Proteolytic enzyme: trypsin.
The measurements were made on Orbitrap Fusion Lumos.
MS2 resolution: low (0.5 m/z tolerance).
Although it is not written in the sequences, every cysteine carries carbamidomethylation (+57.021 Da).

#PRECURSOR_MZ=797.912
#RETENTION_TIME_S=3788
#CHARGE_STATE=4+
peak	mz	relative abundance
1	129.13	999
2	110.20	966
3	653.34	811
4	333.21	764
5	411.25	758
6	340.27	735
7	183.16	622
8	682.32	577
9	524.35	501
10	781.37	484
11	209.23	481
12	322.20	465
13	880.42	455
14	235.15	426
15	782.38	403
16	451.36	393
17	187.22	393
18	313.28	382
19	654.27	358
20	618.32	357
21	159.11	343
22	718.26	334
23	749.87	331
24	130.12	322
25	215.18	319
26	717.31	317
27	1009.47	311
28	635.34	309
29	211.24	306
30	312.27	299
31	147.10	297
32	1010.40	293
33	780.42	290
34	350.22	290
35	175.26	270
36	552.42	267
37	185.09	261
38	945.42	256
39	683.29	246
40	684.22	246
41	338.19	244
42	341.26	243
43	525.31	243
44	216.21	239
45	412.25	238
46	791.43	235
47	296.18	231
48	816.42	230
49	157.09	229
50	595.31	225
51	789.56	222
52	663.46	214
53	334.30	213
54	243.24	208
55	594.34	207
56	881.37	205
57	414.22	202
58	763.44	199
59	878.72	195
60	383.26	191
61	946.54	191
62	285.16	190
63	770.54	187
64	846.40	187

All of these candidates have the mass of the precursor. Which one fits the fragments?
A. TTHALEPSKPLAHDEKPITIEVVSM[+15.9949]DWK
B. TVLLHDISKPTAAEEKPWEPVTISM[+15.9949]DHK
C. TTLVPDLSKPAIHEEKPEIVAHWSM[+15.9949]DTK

Candidate A. Matches among the b and y ions: 19 for A, 9 for B and 3 for C.

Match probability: 99%
Fragment assignments: {"147.10": "y(1)", "333.21": "y(2)", "595.31": "y(4)", "682.32": "y(5)", "781.37": "y(6)", "880.42": "y(7)", "1009.47": "y(8)", "340.27": "b(3)", "411.25": "b(4)", "524.35": "b(5)", "653.34": "b(6)", "749.87": "b(14)²⁺", "878.72": "b(16)²⁺", "770.54": "b(21)³⁺", "129.13": "y(1)-H2O", "763.44": "y(6)-H2O", "185.09": "b(2)-H2O", "322.20": "b(3)-H2O", "635.34": "b(6)-H2O", "312.27": "a(3)", "383.26": "a(4)", "846.40": "y(22)³⁺ or y(14)²⁺", "110.20": "imm. H", "159.11": "imm. W", "412.25": "b(4)+i", "654.27": "b(6)+i", "683.29": "y(5)+i", "881.37": "y(7)+i"}